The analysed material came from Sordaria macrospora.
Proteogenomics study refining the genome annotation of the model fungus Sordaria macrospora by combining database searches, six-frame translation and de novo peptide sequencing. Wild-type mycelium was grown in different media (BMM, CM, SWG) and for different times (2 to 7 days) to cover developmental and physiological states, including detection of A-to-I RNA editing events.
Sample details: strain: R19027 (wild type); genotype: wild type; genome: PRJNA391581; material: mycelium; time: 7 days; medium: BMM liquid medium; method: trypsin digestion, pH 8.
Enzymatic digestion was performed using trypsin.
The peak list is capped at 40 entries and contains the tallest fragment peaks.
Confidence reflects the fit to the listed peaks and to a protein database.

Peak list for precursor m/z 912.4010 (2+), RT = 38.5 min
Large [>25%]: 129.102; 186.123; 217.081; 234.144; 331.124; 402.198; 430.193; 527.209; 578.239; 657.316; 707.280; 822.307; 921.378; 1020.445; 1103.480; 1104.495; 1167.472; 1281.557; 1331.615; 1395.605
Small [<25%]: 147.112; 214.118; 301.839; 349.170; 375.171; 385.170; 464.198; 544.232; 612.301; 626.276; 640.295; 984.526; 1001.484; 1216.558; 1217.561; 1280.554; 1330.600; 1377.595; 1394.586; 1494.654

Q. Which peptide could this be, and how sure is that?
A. TDNVNIM[Oxidation]VVDENDDSK 99%

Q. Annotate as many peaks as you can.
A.
y1-H2O: 129.10
y1: 147.11
internal-NV-CO: 186.12
internal-NV: 214.12
b2: 217.08
y2: 234.14
b3: 331.12
y3: 349.17
internal-NIM[Oxidation]: 375.17
a4: 402.20
b4: 430.19
y4: 464.20
b5-NH3: 527.21
b5: 544.23
y5: 578.24
b6-NH3: 640.30
b6: 657.32
y6: 707.28
y7: 822.31
y8: 921.38
y9: 1020.45
y10-CH4SO: 1103.48
y10: 1167.47
y11-CH4SO: 1216.56
y11-CH4SO iso1: 1217.56
y11: 1280.55
y11 iso1: 1281.56
y12-CH4SO: 1330.60
y12-NH3: 1377.60
y12: 1394.59

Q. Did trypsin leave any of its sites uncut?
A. No missed sites.

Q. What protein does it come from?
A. Adenylyl cyclase-associated protein (SMACR_01847, A0A8S9A8E0), residues 480 to 495.